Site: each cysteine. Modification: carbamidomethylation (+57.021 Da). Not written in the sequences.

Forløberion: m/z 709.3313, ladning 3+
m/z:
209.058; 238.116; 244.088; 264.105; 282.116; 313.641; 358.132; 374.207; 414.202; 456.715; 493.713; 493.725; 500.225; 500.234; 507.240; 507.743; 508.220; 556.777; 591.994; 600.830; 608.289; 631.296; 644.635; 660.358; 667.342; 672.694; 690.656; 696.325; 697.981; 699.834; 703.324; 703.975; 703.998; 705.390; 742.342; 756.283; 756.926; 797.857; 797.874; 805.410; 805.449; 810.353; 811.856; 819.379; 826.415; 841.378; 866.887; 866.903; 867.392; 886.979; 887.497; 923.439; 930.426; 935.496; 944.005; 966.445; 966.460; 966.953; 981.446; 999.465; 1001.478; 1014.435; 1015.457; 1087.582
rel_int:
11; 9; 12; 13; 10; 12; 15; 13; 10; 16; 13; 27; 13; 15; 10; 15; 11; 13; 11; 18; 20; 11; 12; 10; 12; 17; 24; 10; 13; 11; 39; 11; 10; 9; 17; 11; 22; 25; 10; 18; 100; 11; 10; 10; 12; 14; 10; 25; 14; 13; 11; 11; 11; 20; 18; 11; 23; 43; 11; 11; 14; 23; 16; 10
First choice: GHSIHYDGFISATNHDQAR (0.99)
Elemental formula: C91H132N30O30 | Theoretical neutral mass: 2124.9726 Da | Precursor mass error: -0.2 ppm | Protein: Phosphoenolpyruvate carboxykinase [GTP] (pckG, A0ABY6HWC6) | Position in protein: 73-91
Fragment annotation:
m/z 841.378: y7
m/z 456.715: y8^2
m/z 999.465: y9
m/z 500.234: y9^2
m/z 556.777: y10^2
m/z 797.874: y14^2
m/z 966.460: y17^2
m/z 644.635: y17^3
m/z 282.116: b3
m/z 810.353: b7
m/z 867.392: b8
m/z 1014.435: b9
m/z 819.379: b15^2
m/z 608.289: y5-H2O
m/z 981.446: y9-H2O
m/z 264.105: b3-H2O
m/z 742.342: b14-NH3^2
m/z 703.324: parent-H2O^3

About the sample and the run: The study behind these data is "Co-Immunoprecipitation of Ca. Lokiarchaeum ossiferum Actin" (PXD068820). The origin of the sample is Candidatus Lokiarchaeum ossiferum. Conditions of this sample: material: formaldehyde-crosslinked cell lysate; treatment: IgG beads (control); extract: immunoprecipitation, on-bead digest. The protein sample was treated with trypsin for digestion. Recorded on timsTOF HT.